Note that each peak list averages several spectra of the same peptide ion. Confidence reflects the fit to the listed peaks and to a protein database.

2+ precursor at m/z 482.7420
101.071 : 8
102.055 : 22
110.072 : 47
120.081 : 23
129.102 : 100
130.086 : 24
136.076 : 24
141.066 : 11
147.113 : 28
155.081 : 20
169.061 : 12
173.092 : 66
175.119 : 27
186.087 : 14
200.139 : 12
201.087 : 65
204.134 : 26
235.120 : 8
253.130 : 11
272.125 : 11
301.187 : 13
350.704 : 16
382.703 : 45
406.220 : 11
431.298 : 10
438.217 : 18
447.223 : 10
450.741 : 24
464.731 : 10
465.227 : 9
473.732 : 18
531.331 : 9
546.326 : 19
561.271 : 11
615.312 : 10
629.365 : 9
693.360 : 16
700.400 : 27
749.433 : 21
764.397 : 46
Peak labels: 147.113 y1 +K, 204.134 y2 +G, 431.298 y4 +KV, 546.326 y5 +D, 693.360 y6 +M(ox), 764.397 y7 +A, 382.703 y7^2+, 447.223 y8^2+ +E, 201.087 b2 +AE, 272.125 b3 +A, 129.102 y1-18, 130.086 y1-17, 629.365 y6-64, 700.400 y7-64, 350.704 y7-64^2+, 438.217 y8-18^2+, 173.092 a2, 450.741 precursor-64^2+, 473.732 precursor-18^2+, 102.055 imm(E)
Top hit: AEAM(ox)DKVGK (0.99)
PTMs: oxidation on M4; Calculated monoisotopic mass: 963.4695 Da; Intensity explained: 66%; Order not shown by the fragments: K6-V7

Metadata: The material is from Escherichia coli. The spectra were recorded with HCD fragmentation.